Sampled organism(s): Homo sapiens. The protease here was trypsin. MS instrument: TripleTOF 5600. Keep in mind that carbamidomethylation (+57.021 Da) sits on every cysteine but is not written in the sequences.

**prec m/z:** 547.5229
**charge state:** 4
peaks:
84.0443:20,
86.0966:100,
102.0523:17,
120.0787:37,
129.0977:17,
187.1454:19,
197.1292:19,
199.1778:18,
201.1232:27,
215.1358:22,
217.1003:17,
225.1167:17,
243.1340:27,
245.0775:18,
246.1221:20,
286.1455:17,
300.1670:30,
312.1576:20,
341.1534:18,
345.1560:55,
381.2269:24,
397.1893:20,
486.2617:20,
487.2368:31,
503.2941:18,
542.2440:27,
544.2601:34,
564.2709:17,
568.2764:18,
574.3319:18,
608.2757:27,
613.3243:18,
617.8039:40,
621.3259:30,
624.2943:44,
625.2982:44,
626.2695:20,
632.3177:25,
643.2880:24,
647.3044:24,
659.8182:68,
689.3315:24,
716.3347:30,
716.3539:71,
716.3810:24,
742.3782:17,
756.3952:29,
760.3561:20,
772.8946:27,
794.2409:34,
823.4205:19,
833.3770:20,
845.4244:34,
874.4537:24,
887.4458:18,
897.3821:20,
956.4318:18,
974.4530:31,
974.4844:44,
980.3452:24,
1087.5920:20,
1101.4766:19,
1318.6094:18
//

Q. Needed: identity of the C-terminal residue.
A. Lysine (K)

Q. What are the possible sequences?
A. IDGQQTIIACIESHQFQAK (confidence 0.99)

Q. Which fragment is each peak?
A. immonium L/I = 86.10, y12^2+ = 716.35, y11^2+ = 659.82, int(IAC) = 345.16, y8 = 974.48, y10^2+ = 624.29, b6-H2O = 625.30, immonium F = 120.08, y7 = 845.42, y5 = 621.33, b7 = 756.40, a2 = 201.12, y13^2+ = 772.89, b6-NH3 = 626.27, immonium E-H2O = 84.04, y14^2+ = 823.42, y15^2+ = 887.45, y11 = 1318.61

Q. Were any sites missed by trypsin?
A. No missed sites.

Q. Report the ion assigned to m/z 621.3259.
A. m/z 621.3259 = y5; the last 5 residues (QFQAK), charge 1+.

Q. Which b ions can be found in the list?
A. b7.

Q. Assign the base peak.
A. m/z 86.0966 is due to immonium L/I, that is, the immonium ion of leucine or isoleucine.